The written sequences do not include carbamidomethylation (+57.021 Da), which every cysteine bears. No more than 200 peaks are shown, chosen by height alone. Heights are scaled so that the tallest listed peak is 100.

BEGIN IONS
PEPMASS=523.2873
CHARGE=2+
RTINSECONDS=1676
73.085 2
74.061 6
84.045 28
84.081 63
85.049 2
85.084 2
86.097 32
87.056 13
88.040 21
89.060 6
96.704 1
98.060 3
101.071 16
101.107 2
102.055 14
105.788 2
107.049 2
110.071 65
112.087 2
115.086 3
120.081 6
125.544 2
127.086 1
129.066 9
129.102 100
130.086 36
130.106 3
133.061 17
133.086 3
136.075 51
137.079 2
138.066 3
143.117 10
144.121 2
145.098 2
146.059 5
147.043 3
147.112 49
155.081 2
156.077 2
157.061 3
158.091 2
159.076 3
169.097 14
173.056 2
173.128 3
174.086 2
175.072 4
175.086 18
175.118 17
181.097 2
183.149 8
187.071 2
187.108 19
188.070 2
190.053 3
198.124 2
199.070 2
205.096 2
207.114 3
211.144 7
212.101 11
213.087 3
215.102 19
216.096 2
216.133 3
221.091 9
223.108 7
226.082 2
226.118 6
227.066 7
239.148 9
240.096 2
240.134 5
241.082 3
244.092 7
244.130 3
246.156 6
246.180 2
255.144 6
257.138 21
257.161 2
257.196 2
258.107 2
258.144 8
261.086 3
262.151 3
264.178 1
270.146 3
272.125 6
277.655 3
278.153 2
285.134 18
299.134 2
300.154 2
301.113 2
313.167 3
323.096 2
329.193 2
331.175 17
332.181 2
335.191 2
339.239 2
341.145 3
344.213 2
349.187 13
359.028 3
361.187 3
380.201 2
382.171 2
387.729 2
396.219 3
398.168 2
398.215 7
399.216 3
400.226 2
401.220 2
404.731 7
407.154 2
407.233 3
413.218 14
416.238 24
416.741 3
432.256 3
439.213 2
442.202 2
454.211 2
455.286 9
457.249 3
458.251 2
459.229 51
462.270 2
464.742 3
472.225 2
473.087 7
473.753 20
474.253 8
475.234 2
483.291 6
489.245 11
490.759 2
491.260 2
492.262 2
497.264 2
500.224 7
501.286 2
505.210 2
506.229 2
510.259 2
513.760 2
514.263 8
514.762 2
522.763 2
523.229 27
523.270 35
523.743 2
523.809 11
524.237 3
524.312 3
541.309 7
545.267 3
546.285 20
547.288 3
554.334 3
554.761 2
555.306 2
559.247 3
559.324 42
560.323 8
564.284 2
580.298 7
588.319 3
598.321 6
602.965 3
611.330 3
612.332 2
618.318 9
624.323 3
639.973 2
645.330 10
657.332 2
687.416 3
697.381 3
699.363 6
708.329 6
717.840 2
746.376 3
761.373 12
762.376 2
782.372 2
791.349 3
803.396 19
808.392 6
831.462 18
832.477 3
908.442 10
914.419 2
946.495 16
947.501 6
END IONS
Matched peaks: 147.112 y1 +K | 349.187 y2 +W(+15.99) | 462.270 y3 +I | 559.324 y4 +P | 687.416 y5 +K | 344.213 y5++ | 387.729 y6++ +S | 831.462 y7 +G | 416.238 y7++ | 946.495 y8 +D | 473.753 y8++ | 215.102 b2 +VD | 272.125 b3 +G | 244.130 b5++ +SK | 697.381 b7 +PI | 129.102 y1-H2O | 130.086 y1-NH3 | 331.175 y2-H2O | 541.309 y4-H2O | 407.233 y7-H2O++ | 464.742 y8-H2O++ | 341.145 b4-H2O | 187.108 a2 | 339.239 int KPI | 413.218 int PIW(+15.99) | 84.081 immonium K-NH3 | 86.097 immonium L/I | 88.040 immonium D | 101.107 immonium K | 85.084 immonium K-NH3 iso1 | 130.106 y1-H2O iso1 | 332.181 y2-H2O iso1 | 416.741 y7++ iso1 | 474.253 y8++ iso1 | 560.323 y4 iso1 | 947.501 y8 iso1
Possible identities:
1. VDGSKPIW(+15.99)K: 90%
PTMs: oxidation on W8; Elemental formula: C48H76N12O14; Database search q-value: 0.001; Species: Mus musculus; Order not shown by the fragments: none

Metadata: The biological source of the sample is Mus musculus. The enzyme used for digestion was trypsin. Instrument for these spectra: Q Exactive Plus.